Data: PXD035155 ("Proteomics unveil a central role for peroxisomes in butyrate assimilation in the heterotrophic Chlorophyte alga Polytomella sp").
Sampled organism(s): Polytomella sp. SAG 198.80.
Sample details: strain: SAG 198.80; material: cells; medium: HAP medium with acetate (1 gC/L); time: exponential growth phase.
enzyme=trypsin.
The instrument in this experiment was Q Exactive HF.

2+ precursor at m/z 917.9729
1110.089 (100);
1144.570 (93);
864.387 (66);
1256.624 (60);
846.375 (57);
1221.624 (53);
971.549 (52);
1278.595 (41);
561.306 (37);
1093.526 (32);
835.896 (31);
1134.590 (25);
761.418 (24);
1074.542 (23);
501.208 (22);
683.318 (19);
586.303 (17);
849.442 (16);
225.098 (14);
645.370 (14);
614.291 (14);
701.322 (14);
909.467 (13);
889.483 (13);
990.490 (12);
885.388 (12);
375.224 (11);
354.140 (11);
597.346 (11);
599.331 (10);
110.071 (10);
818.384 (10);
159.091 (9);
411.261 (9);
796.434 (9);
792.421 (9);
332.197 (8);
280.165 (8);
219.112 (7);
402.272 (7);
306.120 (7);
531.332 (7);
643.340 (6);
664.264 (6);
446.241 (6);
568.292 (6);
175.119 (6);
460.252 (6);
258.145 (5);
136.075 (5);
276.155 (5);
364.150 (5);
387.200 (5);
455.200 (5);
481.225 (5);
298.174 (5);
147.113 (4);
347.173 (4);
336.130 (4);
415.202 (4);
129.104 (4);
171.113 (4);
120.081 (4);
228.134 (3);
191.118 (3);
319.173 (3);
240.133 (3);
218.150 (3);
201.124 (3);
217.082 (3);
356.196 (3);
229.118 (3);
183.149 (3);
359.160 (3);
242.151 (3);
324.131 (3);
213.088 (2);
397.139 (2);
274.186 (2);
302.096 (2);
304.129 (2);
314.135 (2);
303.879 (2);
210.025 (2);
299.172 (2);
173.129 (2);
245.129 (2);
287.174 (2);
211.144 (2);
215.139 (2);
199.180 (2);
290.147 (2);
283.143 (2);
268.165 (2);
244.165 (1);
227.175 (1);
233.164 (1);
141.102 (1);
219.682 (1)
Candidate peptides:
  HSEFISYPISLWVEK	very high
Precursor mass error: +0.6 ppm
Matched intensity: 43%
Backbone bonds with an ion: 13 of 14
Observed mass: 1833.931 Da
Residues the ladder does not order: S10-L11
Fragment ions: {"110.071": "imm(H)", "120.081": "imm(F)", "129.104": "y1-H2O+", "136.075": "imm(Y)", "147.113": "y1+", "159.091": "imm(W)", "173.129": "internal IS-CO", "183.149": "internal PI-CO", "201.124": "internal IS", "211.144": "internal PI", "217.082": "internal SE", "225.098": "b2+", "229.118": "internal VE", "258.145": "y2-H2O+", "276.155": "y2+", "280.165": "internal PIS-H2O", "298.174": "internal PIS", "336.130": "b3-H2O+", "354.140": "b3+", "364.150": "internal SEF", "375.224": "y3+", "387.200": "internal SLW", "411.261": "internal PISL", "481.225": "b8++", "501.208": "b4+", "561.306": "y4+", "614.291": "b5+", "683.318": "b6-H2O+", "701.322": "b6+", "761.418": "y6+", "846.375": "b7-H2O+", "849.442": "y14++", "864.387": "b7+", "971.549": "y8+", "1256.624": "b11-H2O+"}